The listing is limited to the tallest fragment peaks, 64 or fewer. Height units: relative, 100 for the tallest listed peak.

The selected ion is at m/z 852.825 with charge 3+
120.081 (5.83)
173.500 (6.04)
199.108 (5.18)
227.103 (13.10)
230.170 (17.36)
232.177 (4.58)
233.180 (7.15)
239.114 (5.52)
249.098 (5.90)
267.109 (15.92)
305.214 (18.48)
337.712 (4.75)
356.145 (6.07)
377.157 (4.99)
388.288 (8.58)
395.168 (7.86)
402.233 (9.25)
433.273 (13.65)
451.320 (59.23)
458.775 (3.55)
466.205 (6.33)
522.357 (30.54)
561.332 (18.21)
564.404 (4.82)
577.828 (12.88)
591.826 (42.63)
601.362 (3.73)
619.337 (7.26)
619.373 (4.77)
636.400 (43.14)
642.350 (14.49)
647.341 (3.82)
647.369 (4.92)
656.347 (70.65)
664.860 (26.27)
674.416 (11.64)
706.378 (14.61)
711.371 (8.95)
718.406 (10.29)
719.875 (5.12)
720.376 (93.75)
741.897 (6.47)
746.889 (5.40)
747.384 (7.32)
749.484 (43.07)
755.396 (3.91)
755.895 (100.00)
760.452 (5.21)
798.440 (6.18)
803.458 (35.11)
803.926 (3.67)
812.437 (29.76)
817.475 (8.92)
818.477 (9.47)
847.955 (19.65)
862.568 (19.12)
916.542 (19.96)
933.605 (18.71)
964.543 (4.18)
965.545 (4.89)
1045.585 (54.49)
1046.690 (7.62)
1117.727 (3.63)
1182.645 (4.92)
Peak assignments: 451.320 (y1 +K(tmtpro)) | 522.357 (y2 +A) | 636.400 (y3 +N) | 749.484 (y4 +L) | 862.568 (y5 +I) | 933.605 (y6 +A) | 1046.690 (y7 +L) | 1117.727 (y8 +A) | 433.273 (b1 +(tmtpro)-Q) | 561.332 (b2 +Q) | 674.416 (b3 +L) | 803.458 (b4 +E) | 916.542 (b5 +L) | 1045.585 (b6 +E) | 1182.645 (b7 +H) | 591.826 (b7²⁺) | 656.347 (b8²⁺ +E) | 720.376 (b9²⁺ +Q) | 755.895 (b10²⁺ +A) | 812.437 (b11²⁺ +L) | 847.955 (b12²⁺ +A) | 619.373 (y3-NH3) | 647.341 (b8-H2O²⁺) | 711.371 (b9-H2O²⁺) | 746.889 (b10-H2O²⁺) | 747.384 (b10-NH3²⁺) | 803.926 (b11-NH3²⁺) | 239.114 (internal EH-CO) | 249.098 (internal EH-H2O) | 267.109 (internal EH) | 377.157 (internal HEQ-H2O) | 395.168 (internal HEQ) | 466.205 (internal HEQA) | 305.214 (cleaved tag)
ID: (tmtpro)-QQLELEHEQALAILNAK(tmtpro)
Confidence in the match: 99%
Mods: a TMTpro tag on the N-terminus and a TMTpro tag on K17; Cleavages seen: 16 of 16; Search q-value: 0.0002; From protein: RIMS-binding protein 2 (Rimbp2, Q9JIR1); Protein positions: 9-25; Precursor neutral mass: 2555.453 Da; Order not shown by the fragments: none

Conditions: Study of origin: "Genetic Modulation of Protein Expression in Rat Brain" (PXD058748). Sample organism: Rattus norvegicus. Recorded for this sample: material: whole brain. Cleaved with trypsin. Mass spectrometer: Orbitrap Fusion. Fragmentation method: HCD.